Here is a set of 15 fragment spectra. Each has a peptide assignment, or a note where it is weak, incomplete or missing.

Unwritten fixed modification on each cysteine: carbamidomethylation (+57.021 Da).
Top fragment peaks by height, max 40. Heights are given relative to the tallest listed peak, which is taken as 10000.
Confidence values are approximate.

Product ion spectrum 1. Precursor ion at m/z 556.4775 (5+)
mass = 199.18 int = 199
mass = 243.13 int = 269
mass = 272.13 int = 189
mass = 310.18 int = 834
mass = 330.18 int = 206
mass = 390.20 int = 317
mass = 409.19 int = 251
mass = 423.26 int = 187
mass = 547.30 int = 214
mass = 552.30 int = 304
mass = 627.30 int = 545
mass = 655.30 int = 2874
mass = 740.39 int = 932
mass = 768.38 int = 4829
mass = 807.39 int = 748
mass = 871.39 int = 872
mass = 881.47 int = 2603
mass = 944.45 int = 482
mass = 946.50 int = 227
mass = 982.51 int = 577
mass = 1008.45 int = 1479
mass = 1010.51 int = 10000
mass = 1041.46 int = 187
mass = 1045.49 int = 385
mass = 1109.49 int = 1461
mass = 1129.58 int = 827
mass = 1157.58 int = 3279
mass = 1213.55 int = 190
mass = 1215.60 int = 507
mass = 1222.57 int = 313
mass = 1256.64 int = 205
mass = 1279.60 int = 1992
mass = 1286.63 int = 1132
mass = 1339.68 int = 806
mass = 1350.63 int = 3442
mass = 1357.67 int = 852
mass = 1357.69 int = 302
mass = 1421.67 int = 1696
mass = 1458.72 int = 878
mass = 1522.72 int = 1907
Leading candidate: RDHM(+15.99)VLLEFVTAAGITHGM(+15.99)DELYK
Confidence in the match: 0.99
Elemental formula: C122H192N32O38S2
Bonds covered: 18 of 23
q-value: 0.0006
Matched peaks:
m/z 310.18: y2
m/z 423.26: y3
m/z 552.30: y4
m/z 871.39: y7
m/z 1008.45: y8
m/z 1109.49: y9
m/z 1222.57: y10
m/z 1279.60: y11
m/z 1350.63: y12
m/z 1421.67: y13
m/z 1522.72: y14
m/z 272.13: b2
m/z 409.19: b3
m/z 655.30: b5
m/z 768.38: b6
m/z 881.47: b7
m/z 1010.51: b8
m/z 1157.58: b9
m/z 1256.64: b10
m/z 1357.69: b11
m/z 807.39: y7-CH4SO
m/z 944.45: y8-CH4SO
m/z 1215.60: y11-CH4SO
m/z 1286.63: y12-CH4SO
m/z 1357.67: y13-CH4SO
m/z 1458.72: y14-CH4SO
m/z 1339.68: b11-H2O
m/z 627.30: a5
m/z 740.39: a6
m/z 982.51: a8
m/z 1129.58: a9
m/z 243.13: internal LE
m/z 390.20: internal LEF

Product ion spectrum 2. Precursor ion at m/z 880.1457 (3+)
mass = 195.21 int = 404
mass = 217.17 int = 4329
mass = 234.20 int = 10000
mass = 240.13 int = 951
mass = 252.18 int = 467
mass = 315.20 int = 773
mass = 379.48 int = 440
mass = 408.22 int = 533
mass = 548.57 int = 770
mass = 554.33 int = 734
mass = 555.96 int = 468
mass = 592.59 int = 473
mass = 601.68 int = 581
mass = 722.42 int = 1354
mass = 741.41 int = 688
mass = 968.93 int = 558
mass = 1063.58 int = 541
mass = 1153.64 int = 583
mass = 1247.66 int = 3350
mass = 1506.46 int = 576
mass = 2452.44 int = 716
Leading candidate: IIEKGEAPAATAPAAPAQQTPAPAAPAK
Confidence in the match: 0.60
Matched peaks:
m/z 315.20: y3
m/z 554.33: y6
m/z 722.42: y8
m/z 1247.66: y13
m/z 741.41: b7
m/z 1063.58: b11-H2O
m/z 240.13: internal APA
m/z 408.22: internal PAAPA

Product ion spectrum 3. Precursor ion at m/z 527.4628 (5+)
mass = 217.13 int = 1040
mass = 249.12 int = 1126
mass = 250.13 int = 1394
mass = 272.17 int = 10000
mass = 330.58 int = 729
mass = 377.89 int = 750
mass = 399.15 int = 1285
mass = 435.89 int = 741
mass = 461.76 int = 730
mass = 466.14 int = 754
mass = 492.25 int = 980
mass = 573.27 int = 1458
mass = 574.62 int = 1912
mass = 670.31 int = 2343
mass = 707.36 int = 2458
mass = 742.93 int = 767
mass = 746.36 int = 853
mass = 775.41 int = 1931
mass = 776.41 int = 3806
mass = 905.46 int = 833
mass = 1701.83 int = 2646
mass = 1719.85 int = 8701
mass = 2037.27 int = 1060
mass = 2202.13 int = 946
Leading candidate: HLTVLHTNDVHSHIDPFPADDPR
Confidence in the match: 0.60
Matched peaks:
m/z 272.17: y2
m/z 573.27: y5
m/z 670.31: y6
m/z 1719.85: b15
m/z 217.13: b4-H2O++
m/z 1701.83: b15-H2O
m/z 399.15: internal PADD

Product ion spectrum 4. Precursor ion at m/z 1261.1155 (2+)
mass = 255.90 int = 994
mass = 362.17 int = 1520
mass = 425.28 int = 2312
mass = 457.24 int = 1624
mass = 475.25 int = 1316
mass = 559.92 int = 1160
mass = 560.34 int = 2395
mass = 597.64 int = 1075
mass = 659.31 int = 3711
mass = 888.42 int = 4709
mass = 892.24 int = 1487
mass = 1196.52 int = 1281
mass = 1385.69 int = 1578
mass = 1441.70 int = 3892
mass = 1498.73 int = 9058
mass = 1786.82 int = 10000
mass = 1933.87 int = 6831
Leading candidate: YPTLLFCQGGPQSALTQSYSFR
Confidence in the match: 0.90
Elemental formula: C114H169N29O34S
Bonds covered: 8 of 21
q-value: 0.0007
Matched peaks:
m/z 659.31: y5
m/z 888.42: y7
m/z 1441.70: y13
m/z 1498.73: y14
m/z 1786.82: y16
m/z 1933.87: y17
m/z 362.17: b3
m/z 475.25: b4
m/z 457.24: b4-H2O
m/z 425.28: internal PTLL

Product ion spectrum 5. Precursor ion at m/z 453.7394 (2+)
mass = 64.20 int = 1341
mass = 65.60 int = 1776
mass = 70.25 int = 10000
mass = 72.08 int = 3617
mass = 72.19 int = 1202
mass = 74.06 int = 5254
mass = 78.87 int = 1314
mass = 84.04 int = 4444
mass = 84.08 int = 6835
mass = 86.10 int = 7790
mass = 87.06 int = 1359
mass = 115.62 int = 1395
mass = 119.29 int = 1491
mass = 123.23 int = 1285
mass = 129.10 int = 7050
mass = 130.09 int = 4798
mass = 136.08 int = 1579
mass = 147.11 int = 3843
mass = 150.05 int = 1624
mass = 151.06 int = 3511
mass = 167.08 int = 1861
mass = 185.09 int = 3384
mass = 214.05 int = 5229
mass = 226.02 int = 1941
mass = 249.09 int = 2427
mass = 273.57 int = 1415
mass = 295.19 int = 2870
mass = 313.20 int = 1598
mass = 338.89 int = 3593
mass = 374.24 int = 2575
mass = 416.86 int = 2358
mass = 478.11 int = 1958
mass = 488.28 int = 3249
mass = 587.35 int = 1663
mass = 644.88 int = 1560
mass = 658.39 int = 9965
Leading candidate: TM(+15.99)AVNNLK
Confidence in the match: 0.99
Elemental formula: C37H67N11O13S
Bonds covered: 5 of 7
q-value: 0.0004
Matched peaks:
m/z 147.11: y1
m/z 374.24: y3
m/z 488.28: y4
m/z 587.35: y5
m/z 658.39: y6
m/z 249.09: b2
m/z 129.10: y1-H2O
m/z 130.09: y1-NH3
m/z 185.09: b2-CH4SO
m/z 74.06: a1
m/z 72.08: immonium V
m/z 84.08: immonium K-NH3
m/z 86.10: immonium L/I
m/z 87.06: immonium N

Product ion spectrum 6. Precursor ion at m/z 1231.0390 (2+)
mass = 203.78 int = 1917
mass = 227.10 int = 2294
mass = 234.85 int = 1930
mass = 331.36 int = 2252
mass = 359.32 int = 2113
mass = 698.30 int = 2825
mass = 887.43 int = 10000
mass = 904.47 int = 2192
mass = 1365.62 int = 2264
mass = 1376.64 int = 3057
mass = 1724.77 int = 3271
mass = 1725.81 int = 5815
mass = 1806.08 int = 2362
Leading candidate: M(+15.99)VNDFNPVYFDTDPDYFFAK
Confidence in the match: 0.60
Matched peaks:
m/z 887.43: y7
m/z 1365.62: y11
m/z 1724.77: y14

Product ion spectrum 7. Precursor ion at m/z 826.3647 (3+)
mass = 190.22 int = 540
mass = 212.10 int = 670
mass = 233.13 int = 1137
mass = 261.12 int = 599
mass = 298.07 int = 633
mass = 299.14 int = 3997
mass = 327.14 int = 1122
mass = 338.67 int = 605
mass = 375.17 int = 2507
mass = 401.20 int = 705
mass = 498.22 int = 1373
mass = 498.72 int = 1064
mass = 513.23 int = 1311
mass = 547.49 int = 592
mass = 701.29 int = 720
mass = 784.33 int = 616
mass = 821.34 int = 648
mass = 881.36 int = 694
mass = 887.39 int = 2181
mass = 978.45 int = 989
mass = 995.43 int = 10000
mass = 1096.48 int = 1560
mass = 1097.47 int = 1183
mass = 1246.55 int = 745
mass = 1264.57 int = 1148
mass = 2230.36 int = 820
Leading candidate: YYPYNPVSDNPATPNYDETEK
Confidence in the match: 0.90
Elemental formula: C111H153N25O40
Bonds covered: 6 of 20
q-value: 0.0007
Matched peaks:
m/z 784.33: y6
m/z 995.43: y8
m/z 498.22: y8++
m/z 1096.48: y9
m/z 1264.57: y11
m/z 327.14: b2
m/z 701.29: b5
m/z 881.36: y7-NH3
m/z 1246.55: y11-H2O
m/z 299.14: a2
m/z 212.10: internal NP
m/z 233.13: internal YP-CO
m/z 261.12: internal YP
m/z 375.17: internal PYN

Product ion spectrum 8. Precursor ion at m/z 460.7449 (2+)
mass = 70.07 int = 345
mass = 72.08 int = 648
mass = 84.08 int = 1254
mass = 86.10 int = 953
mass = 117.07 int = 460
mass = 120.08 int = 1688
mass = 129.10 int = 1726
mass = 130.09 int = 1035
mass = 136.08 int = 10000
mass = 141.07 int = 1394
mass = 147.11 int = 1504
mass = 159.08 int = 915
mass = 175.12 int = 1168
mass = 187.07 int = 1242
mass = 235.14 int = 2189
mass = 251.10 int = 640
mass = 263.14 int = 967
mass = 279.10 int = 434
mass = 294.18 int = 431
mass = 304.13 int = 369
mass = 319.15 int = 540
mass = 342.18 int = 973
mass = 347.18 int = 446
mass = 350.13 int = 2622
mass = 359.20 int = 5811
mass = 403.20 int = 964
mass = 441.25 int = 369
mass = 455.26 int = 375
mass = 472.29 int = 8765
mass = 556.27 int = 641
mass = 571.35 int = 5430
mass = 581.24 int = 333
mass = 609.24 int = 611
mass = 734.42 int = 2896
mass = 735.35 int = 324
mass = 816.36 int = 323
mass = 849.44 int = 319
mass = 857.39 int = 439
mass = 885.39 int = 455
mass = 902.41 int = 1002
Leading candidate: ADYVLPSR
Confidence in the match: 0.99
Elemental formula: C41H65N11O13
Bonds covered: 6 of 7
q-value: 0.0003
Matched peaks:
m/z 175.12: y1
m/z 359.20: y3
m/z 472.29: y4
m/z 571.35: y5
m/z 734.42: y6
m/z 849.44: y7
m/z 187.07: b2
m/z 350.13: b3
m/z 342.18: y3-NH3
m/z 455.26: y4-NH3
m/z 159.08: a2
m/z 235.14: internal YV-CO
m/z 251.10: internal DY-CO
m/z 263.14: internal YV
m/z 279.10: internal DY
m/z 70.07: immonium P
m/z 72.08: immonium V
m/z 86.10: immonium L/I
m/z 136.08: immonium Y

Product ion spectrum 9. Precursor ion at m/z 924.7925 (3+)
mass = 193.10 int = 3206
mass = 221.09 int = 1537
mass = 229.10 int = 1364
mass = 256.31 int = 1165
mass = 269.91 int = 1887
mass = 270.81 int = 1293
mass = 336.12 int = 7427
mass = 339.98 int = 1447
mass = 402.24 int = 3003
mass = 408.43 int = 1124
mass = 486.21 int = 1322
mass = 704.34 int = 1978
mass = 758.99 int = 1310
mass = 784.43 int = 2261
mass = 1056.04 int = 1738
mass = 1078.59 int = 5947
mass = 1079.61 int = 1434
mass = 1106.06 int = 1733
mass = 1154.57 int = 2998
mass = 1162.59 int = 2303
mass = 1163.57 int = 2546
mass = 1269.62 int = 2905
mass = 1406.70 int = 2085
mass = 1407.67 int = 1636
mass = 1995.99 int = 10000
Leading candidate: GYDINTLYEALLHGANNEGPIDAVGR
Confidence in the match: 0.90
Elemental formula: C121H186N34O41
Bonds covered: 8 of 25
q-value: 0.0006
Matched peaks:
m/z 402.24: y4
m/z 784.43: y8
m/z 1269.62: y13
m/z 1406.70: y14
m/z 1995.99: y19
m/z 1162.59: y22++
m/z 221.09: b2
m/z 336.12: b3
m/z 193.10: a2

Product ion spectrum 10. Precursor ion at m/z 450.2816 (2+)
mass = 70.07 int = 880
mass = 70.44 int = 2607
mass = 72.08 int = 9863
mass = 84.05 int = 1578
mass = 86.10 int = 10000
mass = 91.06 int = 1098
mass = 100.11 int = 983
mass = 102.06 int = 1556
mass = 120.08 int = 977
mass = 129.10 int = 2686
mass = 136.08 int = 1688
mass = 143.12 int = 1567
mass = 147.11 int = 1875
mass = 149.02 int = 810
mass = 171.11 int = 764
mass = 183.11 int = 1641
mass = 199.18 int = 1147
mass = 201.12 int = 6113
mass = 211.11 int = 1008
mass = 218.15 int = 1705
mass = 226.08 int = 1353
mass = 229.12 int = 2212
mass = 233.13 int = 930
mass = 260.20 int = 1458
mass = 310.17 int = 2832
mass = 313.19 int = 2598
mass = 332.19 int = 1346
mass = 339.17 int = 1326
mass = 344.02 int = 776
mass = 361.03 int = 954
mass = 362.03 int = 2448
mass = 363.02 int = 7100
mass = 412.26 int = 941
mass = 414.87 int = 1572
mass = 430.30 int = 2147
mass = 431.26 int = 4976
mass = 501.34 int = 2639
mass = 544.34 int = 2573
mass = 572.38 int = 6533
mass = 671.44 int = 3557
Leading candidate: EVVAAGLIK
Confidence in the match: 0.99
Elemental formula: C41H74N10O12
Bonds covered: 6 of 8
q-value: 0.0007
Matched peaks:
m/z 147.11: y1
m/z 260.20: y2
m/z 430.30: y4
m/z 501.34: y5
m/z 572.38: y6
m/z 671.44: y7
m/z 229.12: b2
m/z 129.10: y1-H2O
m/z 211.11: b2-H2O
m/z 310.17: b3-H2O
m/z 102.06: a1
m/z 201.12: a2
m/z 143.12: internal VA-CO
m/z 171.11: internal VA
m/z 313.19: internal AAGL
m/z 72.08: immonium V
m/z 84.05: immonium E-H2O
m/z 86.10: immonium L/I

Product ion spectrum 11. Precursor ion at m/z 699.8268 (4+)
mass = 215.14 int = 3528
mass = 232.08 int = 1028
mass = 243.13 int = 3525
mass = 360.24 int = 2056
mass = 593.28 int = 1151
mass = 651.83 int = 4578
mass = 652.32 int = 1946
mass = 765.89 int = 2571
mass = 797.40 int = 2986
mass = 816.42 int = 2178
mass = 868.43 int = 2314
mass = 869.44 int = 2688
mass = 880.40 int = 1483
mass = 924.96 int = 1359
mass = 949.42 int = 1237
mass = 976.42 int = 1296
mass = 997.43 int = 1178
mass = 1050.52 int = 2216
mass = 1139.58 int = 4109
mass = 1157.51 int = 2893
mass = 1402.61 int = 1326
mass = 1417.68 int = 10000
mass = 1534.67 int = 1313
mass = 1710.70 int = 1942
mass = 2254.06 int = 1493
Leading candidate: IEGAGM(+15.99)AFENETIDYGTIAHNADGKR
Confidence in the match: 0.90
Elemental formula: C118H182N34O43S
Bonds covered: 9 of 25
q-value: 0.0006
Matched peaks:
m/z 360.24: y3
m/z 797.40: y7
m/z 868.43: y8
m/z 1139.58: y11
m/z 651.83: y12++
m/z 1417.68: y13
m/z 765.89: y14++
m/z 816.42: y15++
m/z 243.13: b2
m/z 215.14: a2

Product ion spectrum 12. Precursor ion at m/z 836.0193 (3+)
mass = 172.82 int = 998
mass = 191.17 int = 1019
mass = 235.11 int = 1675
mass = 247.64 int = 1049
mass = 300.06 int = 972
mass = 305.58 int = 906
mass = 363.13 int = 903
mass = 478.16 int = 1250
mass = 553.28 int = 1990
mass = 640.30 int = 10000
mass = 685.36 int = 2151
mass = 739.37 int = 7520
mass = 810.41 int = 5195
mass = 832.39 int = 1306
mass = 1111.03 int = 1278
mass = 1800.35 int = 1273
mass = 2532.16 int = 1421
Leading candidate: ASGM(+15.99)DPETNSFGDENQAVSSYQR
Confidence in the match: 0.90
Elemental formula: C101H152N30O43S
Bonds covered: 6 of 22
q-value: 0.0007
Matched peaks:
m/z 553.28: y4
m/z 640.30: y5
m/z 739.37: y6
m/z 810.41: y7
m/z 363.13: b4
m/z 478.16: b5
m/z 235.11: internal SF

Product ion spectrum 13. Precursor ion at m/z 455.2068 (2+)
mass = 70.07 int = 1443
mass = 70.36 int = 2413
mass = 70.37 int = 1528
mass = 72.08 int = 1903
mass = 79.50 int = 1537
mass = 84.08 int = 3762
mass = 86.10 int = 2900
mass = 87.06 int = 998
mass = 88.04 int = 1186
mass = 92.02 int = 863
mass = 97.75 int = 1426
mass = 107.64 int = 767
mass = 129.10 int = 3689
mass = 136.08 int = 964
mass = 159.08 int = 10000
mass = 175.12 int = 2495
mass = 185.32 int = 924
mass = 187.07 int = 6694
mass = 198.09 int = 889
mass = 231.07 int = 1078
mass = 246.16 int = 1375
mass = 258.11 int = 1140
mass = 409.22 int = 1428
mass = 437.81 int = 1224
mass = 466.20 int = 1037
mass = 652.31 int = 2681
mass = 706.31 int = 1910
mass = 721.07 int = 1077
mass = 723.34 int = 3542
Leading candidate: DAANEYAR
Confidence in the match: 0.99
Elemental formula: C37H56N12O15
Bonds covered: 5 of 7
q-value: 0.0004
Matched peaks:
m/z 175.12: y1
m/z 246.16: y2
m/z 409.22: y3
m/z 652.31: y5
m/z 723.34: y6
m/z 187.07: b2
m/z 258.11: b3
m/z 706.31: y6-NH3
m/z 88.04: a1
m/z 159.08: a2
m/z 87.06: immonium N
m/z 136.08: immonium Y

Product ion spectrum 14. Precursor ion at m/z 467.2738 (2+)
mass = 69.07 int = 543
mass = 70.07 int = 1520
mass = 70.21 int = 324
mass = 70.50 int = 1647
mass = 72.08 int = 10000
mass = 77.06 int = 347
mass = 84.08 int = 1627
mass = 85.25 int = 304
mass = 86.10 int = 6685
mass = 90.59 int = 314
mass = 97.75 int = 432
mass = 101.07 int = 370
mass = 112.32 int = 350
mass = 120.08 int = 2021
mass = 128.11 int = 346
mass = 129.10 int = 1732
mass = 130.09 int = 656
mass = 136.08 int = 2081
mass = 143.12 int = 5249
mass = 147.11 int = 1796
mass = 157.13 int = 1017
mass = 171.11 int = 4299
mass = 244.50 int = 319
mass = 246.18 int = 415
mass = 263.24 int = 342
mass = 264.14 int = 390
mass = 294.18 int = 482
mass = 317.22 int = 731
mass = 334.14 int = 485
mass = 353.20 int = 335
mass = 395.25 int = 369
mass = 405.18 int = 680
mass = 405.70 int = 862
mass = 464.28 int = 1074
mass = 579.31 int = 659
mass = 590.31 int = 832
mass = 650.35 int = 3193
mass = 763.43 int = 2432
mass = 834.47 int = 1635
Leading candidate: VALADFAVK
Confidence in the match: 0.99
Elemental formula: C44H72N10O12
Bonds covered: 7 of 8
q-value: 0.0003
Matched peaks:
m/z 147.11: y1
m/z 246.18: y2
m/z 317.22: y3
m/z 579.31: y5
m/z 650.35: y6
m/z 763.43: y7
m/z 834.47: y8
m/z 171.11: b2
m/z 129.10: y1-H2O
m/z 130.09: y1-NH3
m/z 143.12: a2
m/z 334.14: internal ADF
m/z 405.18: internal ADFA
m/z 72.08: immonium V
m/z 84.08: immonium K-NH3
m/z 86.10: immonium L/I
m/z 120.08: immonium F

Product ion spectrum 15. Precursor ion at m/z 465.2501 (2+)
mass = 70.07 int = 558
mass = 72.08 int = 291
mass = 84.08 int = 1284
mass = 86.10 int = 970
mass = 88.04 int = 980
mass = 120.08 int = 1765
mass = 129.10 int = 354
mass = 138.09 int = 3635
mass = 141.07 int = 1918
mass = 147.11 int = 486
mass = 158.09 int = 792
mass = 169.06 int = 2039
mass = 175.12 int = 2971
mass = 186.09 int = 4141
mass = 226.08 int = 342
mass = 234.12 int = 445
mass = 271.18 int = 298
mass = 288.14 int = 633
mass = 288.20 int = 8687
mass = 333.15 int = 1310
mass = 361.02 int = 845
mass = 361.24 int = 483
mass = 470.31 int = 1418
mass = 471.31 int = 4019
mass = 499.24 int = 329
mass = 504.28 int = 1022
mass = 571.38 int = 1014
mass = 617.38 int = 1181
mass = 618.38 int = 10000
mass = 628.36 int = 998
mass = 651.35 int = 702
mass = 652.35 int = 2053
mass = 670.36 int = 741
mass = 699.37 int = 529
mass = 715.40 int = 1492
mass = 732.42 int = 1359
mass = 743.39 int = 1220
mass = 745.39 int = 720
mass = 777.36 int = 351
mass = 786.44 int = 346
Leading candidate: ENDPITLK
Confidence in the match: 0.90
Elemental formula: C40H68N10O15
Bonds covered: 3 of 7
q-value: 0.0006
Matched peaks:
m/z 147.11: y1
m/z 361.24: y3
m/z 571.38: y5
m/z 129.10: y1-H2O
m/z 226.08: b2-H2O
m/z 70.07: immonium P
m/z 84.08: immonium K-NH3
m/z 86.10: immonium L/I
m/z 88.04: immonium D

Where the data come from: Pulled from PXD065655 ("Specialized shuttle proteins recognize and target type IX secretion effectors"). The sample material stems from Flavobacterium johnsoniae. Proteolytic enzyme: trypsin. The mass spectrometer used for acquisition was Q Exactive Plus. Fragment m/z values are singly charged equivalents where a charge could be assigned, and as recorded otherwise.